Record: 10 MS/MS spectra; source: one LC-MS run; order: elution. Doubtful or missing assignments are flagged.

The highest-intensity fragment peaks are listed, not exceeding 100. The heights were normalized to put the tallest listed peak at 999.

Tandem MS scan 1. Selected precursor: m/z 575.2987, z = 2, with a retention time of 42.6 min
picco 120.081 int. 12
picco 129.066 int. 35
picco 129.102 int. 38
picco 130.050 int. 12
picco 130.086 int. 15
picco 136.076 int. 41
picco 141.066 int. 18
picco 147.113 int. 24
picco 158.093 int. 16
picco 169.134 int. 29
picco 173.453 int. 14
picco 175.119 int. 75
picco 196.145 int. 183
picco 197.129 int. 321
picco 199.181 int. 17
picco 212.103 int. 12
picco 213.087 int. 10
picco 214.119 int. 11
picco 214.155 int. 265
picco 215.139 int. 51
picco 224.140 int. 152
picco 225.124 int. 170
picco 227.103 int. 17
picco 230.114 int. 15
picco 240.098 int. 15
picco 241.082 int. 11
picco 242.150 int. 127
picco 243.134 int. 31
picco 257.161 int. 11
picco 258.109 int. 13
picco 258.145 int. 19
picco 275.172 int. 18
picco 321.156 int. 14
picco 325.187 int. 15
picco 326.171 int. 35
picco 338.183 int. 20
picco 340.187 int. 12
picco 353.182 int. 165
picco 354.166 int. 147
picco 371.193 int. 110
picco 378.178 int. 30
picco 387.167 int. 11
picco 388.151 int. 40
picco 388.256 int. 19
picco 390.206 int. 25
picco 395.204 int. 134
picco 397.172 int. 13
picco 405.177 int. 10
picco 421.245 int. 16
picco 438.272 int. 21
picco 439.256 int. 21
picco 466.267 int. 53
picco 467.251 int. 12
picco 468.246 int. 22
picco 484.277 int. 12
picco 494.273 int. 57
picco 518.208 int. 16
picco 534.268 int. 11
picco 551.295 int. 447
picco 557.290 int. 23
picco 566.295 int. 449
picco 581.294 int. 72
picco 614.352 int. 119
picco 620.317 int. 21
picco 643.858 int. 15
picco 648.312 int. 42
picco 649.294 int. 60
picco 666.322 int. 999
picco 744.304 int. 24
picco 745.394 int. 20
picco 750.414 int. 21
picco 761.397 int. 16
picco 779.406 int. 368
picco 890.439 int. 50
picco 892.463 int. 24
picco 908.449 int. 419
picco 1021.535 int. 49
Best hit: QIVRDEDFK [very weak]
What each peak is: precursor-H2O(2+) 566.295, y7 908.449, a2 214.155, b2-NH3 225.124, b2-H2O 224.140, b2 242.150, y7-H2O 890.439, y8 1021.535, y1-H2O 129.102, y1 147.113, y1-NH3 130.086, imm(F) 120.081
Likely also present: QEFMPEIQK/2 at m/z 575.28, with b2 258.109, y2 275.172, y3 388.256, b3 405.177, y5 614.352, y6 745.394, y7 892.463

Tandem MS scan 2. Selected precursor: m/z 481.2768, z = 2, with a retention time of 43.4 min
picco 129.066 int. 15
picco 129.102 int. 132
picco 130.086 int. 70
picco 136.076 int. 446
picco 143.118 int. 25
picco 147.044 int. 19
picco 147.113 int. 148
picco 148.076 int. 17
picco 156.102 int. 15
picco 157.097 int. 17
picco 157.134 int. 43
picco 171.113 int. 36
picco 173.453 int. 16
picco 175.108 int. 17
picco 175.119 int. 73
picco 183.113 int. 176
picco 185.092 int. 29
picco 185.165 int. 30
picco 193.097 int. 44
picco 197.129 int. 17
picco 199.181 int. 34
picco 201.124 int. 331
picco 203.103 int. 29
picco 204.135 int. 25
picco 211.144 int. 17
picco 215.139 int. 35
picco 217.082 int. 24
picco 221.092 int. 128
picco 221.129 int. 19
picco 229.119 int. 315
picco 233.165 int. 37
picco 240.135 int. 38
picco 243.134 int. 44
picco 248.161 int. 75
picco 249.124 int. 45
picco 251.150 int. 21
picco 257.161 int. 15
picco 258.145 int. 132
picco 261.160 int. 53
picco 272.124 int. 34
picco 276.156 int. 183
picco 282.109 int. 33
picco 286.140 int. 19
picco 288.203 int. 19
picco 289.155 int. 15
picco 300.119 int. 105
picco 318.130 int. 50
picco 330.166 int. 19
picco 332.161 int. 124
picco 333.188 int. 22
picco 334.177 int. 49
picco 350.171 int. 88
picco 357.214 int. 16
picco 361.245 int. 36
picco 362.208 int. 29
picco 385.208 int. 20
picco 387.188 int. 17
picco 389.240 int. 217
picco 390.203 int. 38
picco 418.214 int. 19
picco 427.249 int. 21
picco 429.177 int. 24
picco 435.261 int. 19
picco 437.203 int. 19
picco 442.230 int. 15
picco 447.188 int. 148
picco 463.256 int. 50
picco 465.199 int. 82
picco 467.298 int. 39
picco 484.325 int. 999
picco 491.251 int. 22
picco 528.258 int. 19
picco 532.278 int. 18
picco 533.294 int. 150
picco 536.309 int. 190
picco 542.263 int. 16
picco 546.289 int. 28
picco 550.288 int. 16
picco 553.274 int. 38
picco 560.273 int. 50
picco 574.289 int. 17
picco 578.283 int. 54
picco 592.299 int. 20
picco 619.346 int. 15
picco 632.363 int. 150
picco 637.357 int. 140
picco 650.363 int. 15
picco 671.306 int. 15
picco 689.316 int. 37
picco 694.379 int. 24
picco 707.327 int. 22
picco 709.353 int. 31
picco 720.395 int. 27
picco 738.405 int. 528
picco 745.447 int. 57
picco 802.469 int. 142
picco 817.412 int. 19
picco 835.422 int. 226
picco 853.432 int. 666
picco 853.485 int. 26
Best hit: unidentified

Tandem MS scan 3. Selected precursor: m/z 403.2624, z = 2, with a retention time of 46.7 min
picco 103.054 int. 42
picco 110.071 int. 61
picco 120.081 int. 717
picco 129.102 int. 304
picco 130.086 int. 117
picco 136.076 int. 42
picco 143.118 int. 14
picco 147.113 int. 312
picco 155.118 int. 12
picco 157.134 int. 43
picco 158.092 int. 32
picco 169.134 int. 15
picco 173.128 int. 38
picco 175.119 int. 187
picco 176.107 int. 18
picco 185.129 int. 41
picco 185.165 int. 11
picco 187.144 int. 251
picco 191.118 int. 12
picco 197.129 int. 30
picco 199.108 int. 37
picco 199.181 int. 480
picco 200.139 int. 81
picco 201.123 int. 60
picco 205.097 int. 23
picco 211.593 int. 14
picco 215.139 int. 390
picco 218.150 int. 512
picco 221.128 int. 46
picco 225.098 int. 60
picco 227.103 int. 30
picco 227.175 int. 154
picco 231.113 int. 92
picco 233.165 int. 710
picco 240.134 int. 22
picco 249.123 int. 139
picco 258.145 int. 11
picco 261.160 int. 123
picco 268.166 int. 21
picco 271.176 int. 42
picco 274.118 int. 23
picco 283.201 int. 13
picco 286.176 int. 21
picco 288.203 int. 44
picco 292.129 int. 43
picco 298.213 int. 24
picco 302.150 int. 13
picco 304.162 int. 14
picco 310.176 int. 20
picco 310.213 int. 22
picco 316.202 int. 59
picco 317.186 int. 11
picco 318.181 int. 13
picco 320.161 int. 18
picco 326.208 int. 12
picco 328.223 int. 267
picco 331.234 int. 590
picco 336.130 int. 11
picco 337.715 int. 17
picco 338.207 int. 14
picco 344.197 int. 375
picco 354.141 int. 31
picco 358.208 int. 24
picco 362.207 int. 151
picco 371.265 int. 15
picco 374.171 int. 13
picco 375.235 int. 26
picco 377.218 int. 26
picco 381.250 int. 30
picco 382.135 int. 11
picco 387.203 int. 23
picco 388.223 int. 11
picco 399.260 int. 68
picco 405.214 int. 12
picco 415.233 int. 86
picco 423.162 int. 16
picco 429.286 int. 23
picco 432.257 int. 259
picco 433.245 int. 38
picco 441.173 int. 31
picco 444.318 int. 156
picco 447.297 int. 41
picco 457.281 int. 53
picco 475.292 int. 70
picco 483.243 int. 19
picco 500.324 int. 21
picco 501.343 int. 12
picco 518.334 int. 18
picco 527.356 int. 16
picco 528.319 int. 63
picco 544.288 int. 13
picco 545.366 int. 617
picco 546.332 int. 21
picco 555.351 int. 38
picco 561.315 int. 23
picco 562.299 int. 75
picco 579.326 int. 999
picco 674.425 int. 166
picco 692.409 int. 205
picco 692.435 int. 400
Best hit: IFTILAK [very strong]
What each peak is: imm(F) 120.081, a2 233.165, y5 545.366, y3 331.234, y2 218.150, internal IL-CO 199.181, y6 692.435, internal TI 215.139, b3-H2O 344.197, y1 147.113, y1-H2O 129.102, internal TIL 328.223, internal TI-CO 187.144, y6-H2O 674.425, y4 444.318, internal IL 227.175, b3 362.207, internal FT 249.123, b2 261.160, y1-NH3 130.086, internal FT-H2O 231.113, y2-H2O 200.139, b4 475.292, internal TILA 399.260, y2-NH3 201.123, b4-H2O 457.281, internal FT-CO 221.128, internal LA-CO 157.134, a4 447.297, internal LA 185.129, internal TI-H2O 197.129, internal ILA 298.213, internal TIL-H2O 310.213, y6-H2O(2+) 337.715, y5-H2O 527.356, y6-NH3(2+) 338.207

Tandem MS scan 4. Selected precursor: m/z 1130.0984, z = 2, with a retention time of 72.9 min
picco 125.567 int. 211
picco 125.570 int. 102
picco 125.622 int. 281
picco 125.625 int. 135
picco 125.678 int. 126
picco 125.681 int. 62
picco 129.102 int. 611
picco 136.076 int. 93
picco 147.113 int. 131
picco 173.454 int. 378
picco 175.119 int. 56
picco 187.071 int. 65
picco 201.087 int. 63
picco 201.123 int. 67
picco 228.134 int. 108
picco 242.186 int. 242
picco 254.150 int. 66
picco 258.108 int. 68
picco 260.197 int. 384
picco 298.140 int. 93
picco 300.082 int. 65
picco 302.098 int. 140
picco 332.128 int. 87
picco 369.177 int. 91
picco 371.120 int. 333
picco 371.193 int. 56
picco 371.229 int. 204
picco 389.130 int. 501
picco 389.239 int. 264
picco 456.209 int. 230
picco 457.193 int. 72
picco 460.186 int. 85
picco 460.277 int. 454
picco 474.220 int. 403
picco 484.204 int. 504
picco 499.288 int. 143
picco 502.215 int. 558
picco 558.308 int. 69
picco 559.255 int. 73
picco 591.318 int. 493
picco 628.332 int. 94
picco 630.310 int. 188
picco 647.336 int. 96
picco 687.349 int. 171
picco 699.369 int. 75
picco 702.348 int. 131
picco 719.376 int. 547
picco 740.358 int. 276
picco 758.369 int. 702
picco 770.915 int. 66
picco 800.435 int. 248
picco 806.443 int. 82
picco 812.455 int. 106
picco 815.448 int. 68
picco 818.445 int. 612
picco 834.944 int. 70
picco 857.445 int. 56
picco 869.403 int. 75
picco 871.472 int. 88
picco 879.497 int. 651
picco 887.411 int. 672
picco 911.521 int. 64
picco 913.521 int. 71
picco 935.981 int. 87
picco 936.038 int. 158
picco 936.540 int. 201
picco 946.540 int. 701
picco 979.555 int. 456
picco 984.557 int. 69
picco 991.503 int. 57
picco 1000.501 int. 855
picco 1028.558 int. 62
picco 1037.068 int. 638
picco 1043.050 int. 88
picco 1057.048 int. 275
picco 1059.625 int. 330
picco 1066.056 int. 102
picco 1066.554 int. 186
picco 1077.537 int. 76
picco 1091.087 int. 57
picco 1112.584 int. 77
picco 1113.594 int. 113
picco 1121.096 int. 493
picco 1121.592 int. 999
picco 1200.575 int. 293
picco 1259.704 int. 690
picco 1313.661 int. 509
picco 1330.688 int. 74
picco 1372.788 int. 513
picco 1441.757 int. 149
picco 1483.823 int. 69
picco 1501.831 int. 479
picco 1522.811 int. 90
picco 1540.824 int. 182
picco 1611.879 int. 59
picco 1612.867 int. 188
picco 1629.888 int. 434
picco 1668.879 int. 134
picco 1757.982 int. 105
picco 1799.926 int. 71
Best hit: not identified

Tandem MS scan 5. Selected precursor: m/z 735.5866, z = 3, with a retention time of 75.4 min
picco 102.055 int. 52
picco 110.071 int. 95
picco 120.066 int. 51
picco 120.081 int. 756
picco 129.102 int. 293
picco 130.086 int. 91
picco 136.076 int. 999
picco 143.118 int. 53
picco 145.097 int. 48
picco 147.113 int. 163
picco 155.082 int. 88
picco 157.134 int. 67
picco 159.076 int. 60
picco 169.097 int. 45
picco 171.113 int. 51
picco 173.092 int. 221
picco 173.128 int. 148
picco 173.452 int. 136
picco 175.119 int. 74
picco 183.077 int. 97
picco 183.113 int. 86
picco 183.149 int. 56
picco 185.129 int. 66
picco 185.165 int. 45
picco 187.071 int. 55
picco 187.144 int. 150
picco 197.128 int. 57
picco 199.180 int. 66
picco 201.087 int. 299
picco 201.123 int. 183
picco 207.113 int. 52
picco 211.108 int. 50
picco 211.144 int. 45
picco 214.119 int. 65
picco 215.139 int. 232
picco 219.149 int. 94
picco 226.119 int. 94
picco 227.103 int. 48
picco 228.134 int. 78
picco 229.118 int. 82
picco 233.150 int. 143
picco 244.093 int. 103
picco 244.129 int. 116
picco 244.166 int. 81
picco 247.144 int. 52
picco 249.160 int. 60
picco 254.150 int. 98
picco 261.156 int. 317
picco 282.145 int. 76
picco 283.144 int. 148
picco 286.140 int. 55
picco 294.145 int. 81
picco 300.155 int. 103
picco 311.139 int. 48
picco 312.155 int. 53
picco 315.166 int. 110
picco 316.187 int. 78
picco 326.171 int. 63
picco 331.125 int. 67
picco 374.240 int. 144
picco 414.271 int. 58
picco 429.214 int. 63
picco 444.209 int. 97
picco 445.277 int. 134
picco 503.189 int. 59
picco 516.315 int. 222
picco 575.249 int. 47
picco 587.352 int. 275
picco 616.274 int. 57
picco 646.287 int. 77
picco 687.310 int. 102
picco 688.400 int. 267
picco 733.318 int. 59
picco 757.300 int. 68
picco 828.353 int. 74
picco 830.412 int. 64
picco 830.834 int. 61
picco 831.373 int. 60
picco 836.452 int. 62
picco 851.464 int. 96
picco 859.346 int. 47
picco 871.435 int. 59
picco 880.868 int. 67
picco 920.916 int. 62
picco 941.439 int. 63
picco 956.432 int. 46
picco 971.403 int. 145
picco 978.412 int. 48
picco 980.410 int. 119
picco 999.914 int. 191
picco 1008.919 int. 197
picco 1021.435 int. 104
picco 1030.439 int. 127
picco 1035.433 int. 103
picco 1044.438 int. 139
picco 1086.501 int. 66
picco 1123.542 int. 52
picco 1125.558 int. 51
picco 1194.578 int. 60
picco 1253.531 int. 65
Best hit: no confident match

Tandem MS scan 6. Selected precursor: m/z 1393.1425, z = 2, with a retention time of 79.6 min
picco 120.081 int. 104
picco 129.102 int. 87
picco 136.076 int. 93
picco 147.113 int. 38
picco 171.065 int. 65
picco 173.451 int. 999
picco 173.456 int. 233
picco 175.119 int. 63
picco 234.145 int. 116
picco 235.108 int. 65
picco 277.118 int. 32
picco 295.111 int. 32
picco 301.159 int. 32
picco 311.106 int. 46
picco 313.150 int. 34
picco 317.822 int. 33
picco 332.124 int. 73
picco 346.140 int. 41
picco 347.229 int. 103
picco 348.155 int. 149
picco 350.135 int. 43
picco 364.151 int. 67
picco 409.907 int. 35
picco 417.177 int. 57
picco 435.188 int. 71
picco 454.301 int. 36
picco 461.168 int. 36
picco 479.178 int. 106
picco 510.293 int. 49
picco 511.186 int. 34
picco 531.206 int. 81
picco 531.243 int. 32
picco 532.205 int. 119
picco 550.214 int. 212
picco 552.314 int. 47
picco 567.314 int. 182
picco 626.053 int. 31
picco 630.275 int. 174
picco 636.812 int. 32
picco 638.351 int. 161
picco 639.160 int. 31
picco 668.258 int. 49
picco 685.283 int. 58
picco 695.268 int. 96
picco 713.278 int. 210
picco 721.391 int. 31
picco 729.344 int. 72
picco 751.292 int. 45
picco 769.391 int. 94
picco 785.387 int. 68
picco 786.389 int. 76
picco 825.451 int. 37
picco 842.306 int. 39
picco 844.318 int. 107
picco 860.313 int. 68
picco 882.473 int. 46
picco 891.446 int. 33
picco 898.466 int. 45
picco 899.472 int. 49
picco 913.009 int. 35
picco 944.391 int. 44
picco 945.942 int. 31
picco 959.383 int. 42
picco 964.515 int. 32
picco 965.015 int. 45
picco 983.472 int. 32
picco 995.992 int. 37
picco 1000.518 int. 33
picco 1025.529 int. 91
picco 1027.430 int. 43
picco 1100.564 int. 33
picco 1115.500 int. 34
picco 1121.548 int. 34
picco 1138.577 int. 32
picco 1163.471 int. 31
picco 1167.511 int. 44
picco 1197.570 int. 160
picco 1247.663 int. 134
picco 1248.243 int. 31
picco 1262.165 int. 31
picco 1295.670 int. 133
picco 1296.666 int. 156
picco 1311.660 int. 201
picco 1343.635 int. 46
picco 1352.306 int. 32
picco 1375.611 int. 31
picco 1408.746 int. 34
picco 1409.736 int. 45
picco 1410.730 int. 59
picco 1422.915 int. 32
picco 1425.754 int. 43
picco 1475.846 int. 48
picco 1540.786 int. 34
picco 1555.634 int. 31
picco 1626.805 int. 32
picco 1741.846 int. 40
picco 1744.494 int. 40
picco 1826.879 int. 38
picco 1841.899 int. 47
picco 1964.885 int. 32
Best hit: no confident match

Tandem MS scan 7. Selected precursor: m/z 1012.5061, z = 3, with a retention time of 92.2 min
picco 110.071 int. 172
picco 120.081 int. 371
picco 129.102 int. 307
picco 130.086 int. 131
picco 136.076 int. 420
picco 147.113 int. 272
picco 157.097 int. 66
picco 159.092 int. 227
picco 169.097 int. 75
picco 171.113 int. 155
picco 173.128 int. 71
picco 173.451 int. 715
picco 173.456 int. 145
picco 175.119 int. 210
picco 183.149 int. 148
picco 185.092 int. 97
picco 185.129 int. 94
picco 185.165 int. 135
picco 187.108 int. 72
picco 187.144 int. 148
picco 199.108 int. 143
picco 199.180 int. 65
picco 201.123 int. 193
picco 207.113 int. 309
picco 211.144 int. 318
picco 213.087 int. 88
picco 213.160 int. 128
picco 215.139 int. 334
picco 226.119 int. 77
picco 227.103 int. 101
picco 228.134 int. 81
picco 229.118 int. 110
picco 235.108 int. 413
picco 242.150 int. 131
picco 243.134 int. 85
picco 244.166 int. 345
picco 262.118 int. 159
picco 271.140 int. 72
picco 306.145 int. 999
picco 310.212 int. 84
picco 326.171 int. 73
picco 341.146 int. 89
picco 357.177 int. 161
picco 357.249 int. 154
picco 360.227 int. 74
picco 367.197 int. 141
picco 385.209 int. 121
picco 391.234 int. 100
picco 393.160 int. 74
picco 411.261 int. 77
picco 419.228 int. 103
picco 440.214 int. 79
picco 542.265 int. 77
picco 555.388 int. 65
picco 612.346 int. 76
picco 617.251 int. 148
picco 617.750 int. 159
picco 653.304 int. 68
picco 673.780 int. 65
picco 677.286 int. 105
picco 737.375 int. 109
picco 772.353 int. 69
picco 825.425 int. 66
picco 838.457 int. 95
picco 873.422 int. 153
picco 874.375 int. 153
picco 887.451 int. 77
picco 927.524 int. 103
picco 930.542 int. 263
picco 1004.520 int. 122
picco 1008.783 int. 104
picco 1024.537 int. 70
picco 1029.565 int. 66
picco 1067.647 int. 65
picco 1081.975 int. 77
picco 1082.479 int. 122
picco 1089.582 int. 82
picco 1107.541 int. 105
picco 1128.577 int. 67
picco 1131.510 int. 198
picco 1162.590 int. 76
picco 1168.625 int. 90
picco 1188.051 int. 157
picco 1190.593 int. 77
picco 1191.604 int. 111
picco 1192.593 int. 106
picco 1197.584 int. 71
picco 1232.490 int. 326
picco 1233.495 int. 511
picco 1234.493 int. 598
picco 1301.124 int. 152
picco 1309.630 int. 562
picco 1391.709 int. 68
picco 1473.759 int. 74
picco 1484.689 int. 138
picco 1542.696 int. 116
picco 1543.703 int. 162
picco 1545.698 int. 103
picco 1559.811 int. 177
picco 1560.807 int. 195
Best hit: unassigned

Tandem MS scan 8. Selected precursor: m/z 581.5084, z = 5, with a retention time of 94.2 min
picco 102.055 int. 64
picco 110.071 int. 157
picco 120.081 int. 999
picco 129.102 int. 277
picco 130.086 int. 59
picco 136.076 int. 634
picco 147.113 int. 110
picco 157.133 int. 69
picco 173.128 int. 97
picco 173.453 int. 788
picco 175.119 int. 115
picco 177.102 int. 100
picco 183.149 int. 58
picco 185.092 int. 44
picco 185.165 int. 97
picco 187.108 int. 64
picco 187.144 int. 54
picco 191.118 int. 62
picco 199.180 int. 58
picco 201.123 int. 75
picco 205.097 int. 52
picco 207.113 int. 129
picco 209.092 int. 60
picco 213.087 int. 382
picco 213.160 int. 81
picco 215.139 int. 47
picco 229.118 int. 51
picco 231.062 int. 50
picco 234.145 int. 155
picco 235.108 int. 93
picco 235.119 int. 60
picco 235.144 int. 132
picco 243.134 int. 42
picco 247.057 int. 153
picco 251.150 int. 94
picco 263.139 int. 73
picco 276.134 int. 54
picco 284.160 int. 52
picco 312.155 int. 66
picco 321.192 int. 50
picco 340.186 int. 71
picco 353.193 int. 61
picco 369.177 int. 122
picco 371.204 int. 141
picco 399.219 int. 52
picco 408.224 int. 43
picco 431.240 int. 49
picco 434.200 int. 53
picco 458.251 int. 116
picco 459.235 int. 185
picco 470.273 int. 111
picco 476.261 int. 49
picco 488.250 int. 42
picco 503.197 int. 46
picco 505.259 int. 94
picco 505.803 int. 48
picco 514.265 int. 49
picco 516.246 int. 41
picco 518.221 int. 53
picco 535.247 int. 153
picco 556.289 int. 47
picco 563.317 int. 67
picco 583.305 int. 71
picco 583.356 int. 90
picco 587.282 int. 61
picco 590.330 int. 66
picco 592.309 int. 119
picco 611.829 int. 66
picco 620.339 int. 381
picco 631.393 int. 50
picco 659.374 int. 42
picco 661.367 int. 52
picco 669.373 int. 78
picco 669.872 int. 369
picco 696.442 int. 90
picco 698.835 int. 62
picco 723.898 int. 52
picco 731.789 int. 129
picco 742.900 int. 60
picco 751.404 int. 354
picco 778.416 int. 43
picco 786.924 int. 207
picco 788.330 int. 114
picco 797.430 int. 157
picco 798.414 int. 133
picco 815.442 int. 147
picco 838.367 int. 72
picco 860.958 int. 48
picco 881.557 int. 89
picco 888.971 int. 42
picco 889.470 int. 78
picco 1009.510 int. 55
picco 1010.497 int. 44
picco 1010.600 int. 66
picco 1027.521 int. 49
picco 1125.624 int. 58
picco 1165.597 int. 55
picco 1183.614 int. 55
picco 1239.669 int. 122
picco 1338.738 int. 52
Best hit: no peptide assigned

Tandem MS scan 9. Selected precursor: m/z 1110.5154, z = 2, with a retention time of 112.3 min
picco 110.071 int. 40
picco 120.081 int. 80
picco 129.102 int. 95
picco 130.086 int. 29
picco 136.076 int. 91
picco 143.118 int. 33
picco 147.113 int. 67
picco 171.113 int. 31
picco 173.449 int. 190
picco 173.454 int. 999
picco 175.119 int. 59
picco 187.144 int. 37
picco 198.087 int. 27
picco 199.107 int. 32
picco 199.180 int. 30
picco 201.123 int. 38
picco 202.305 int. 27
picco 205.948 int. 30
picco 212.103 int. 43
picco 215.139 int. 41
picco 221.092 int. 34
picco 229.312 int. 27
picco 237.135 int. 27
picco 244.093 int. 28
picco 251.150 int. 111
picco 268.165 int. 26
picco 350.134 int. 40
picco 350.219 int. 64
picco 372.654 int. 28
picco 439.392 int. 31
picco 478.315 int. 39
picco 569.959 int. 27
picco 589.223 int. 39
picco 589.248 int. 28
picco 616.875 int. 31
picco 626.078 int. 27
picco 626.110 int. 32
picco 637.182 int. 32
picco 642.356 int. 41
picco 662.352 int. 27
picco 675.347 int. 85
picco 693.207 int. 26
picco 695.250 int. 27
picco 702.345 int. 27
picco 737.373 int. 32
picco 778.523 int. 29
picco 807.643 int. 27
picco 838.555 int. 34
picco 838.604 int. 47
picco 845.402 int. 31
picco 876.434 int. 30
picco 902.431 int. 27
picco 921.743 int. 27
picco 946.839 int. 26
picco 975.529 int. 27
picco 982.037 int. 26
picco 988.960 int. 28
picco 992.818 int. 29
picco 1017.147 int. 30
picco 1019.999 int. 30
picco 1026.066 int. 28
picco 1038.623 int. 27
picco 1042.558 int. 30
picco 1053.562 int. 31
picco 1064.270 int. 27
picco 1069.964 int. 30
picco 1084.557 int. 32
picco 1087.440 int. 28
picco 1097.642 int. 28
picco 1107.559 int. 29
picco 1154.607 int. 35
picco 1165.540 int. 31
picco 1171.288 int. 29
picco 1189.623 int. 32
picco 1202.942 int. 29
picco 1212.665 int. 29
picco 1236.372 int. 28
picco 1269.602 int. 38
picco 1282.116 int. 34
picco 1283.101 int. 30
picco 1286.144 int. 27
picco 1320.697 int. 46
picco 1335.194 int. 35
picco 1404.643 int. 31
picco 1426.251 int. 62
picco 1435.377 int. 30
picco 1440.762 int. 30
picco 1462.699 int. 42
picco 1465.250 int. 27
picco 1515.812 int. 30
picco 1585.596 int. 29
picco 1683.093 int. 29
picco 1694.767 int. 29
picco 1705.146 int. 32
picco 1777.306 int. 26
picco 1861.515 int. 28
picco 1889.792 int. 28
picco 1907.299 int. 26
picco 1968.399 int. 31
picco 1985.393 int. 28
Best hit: unknown

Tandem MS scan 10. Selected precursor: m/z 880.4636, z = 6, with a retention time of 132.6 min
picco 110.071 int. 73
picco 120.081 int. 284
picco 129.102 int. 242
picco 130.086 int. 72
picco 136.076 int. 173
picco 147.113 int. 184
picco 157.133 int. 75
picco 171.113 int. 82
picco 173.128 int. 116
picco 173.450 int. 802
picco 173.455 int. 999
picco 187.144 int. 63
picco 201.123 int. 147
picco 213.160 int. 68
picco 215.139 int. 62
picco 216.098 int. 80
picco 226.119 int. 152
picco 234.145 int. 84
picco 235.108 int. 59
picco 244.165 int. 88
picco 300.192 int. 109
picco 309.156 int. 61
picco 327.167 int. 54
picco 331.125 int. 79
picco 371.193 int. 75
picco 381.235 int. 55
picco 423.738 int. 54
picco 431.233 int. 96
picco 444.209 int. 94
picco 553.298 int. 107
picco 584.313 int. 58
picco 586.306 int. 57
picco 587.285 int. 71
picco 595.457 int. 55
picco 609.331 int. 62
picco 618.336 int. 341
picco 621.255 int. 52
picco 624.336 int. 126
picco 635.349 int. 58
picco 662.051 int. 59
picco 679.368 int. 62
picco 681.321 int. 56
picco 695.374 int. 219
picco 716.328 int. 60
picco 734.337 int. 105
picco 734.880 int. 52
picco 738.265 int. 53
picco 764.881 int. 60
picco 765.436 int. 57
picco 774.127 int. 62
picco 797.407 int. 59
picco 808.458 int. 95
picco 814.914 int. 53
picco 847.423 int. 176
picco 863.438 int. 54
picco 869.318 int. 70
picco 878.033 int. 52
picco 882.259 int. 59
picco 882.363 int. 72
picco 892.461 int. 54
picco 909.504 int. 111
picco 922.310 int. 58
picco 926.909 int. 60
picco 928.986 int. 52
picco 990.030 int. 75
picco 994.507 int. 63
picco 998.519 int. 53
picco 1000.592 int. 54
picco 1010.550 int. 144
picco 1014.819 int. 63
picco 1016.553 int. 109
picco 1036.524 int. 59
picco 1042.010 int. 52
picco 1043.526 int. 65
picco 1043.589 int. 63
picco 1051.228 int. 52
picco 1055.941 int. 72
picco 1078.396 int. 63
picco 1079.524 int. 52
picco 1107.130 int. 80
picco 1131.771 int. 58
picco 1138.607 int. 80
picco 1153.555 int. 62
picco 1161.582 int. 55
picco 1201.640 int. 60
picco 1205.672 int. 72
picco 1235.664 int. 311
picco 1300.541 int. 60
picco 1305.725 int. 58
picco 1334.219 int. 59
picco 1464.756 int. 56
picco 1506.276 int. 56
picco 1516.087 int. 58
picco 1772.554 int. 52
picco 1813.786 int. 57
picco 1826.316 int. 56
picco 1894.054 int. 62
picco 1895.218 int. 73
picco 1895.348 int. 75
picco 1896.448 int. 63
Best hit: not identified

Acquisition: Species listed for the study: Sulfurospirillum multivorans and Sulfurospirillum cavolei NBRC 109482. Protease for the digest: trypsin. How were the spectra acquired? On Orbitrap Fusion, using HCD.